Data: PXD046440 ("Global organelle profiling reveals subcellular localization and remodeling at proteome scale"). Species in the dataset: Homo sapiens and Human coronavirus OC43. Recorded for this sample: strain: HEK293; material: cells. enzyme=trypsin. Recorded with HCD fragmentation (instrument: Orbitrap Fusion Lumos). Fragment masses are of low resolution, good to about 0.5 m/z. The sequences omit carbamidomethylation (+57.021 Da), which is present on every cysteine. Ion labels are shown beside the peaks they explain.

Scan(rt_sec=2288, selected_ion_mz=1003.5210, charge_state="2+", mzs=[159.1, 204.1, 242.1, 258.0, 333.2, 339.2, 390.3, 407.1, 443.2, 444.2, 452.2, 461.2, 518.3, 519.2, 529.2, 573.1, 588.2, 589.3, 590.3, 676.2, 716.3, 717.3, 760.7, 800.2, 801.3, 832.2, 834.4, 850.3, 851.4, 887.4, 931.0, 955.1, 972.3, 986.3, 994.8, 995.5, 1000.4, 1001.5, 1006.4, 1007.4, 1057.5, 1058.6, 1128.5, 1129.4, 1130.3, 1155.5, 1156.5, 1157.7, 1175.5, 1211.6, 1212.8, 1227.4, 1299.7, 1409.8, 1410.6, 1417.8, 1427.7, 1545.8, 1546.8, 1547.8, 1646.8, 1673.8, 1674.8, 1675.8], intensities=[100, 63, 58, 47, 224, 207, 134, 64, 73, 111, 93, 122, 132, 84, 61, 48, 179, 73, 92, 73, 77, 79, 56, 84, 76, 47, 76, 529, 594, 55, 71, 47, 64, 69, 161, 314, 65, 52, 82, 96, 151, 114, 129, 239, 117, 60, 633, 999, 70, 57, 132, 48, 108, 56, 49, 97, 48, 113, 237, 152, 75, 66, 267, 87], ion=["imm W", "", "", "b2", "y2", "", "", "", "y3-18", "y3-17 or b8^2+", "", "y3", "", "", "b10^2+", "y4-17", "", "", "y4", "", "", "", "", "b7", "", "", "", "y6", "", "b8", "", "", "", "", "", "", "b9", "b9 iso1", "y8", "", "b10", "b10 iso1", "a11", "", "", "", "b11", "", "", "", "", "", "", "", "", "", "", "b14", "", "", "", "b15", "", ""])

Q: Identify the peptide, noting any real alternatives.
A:
1) RTIQTAESLGVPYEQWK, probability 99%

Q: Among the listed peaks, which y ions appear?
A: y2, y3, y4, y6 and y8.

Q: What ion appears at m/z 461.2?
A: It is y3 at m/z 461.2: the last 3 residues (QWK), charge 1+.

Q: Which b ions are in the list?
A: b2, b7, b8, b9, b10, b11, b14 and b15.

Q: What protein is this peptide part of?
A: 6-phosphofructo-2-kinase/fructose-2,6-bisphosphatase 2 (PFKFB2, O60825, Homo sapiens), residues 306 to 322.